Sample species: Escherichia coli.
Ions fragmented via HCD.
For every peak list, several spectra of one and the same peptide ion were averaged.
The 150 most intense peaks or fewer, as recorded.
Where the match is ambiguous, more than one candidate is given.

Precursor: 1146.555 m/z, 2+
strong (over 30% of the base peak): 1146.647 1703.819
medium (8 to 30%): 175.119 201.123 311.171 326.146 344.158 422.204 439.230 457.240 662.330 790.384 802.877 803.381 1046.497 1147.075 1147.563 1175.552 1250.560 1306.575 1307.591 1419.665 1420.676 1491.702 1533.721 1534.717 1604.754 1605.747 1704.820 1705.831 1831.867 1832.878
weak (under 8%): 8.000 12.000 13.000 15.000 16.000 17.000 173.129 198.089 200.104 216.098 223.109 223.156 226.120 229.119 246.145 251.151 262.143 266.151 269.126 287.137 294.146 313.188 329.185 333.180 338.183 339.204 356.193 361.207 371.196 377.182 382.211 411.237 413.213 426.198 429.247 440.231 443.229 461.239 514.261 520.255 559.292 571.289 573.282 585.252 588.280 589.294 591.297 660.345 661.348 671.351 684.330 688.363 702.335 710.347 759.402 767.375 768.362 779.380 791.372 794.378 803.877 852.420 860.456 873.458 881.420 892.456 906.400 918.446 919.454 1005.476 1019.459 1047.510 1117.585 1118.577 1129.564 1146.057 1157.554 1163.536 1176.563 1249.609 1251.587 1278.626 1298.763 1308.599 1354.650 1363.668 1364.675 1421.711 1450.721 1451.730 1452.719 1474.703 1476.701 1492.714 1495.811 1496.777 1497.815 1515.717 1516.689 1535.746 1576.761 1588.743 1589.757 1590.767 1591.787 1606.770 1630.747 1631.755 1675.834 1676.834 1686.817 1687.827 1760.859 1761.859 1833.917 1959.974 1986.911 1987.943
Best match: HIGPDAAQQQEMLNAVGAQSLN [very strong]
Mods: none
Elemental formula: C95H154N30O34S
Intensity explained: 57%
Bonds covered: 17 of 21
Residues whose order the peaks leave open: H1-I2, G3-D5, L21-N22
Ions assigned: 173.129 int. SL-CO, 198.089 int. QS-H2O, 200.104 int. AQ, 201.123 int. SL, 216.098 int. QS, 223.156 a2+, 229.119 y2-NH3+, 246.145 y2+, 251.151 b2+, 269.126 int. AQS-H2O, 287.137 int. AQS, 311.171 int. QSL-H2O, 329.185 int. QSL, 333.180 y3+, 344.158 int. GAQS, 356.193 int. VGAQ, 443.229 y4-H2O+, 461.239 y4+, 514.261 y5-H2O+, 520.255 b5+, 571.289 y6-H2O+, 573.282 b6-H2O+, 588.280 b11++, 589.294 y6+, 591.297 b6+, 662.330 b7+, 671.351 y7-NH3+, 688.363 y7+, 710.347 b13++, 759.402 y8+, 767.375 b14++, 790.384 b8+, 794.378 b15-NH3++, 802.877 b15++, 803.381 b15++ isotope, 803.877 b15++ 2nd isotope, 852.420 b16++, 873.458 y9+, 918.446 b9+, 919.454 b9+ isotope, 1046.497 b10+, 1047.510 b10+ isotope, 1117.585 y11+, 1118.577 y11+ isotope, 1147.563 a11+, 1157.554 b11-H2O+, 1175.552 b11+, 1176.563 b11+ isotope, 1306.575 b12+, 1307.591 b12+ isotope, 1308.599 b12+ 2nd isotope, 1419.665 b13+, 1420.676 b13+ isotope, 1515.717 b14-H2O+, 1516.689 b14-NH3+, 1533.721 b14+, 1534.717 b14+ isotope, 1576.761 a15+, 1604.754 b15+, 1605.747 b15+ isotope, 1606.770 b15+ 2nd isotope, 1675.834 a16+, 1676.834 a16+ isotope, 1686.817 b16-NH3+, 1687.827 b16-NH3+ isotope, 1703.819 b16+, 1704.820 b16+ isotope, 1705.831 b16+ 2nd isotope, 1760.859 b17+, 1761.859 b17+ isotope, 1831.867 b18+, 1832.878 b18+ isotope, 1959.974 b19+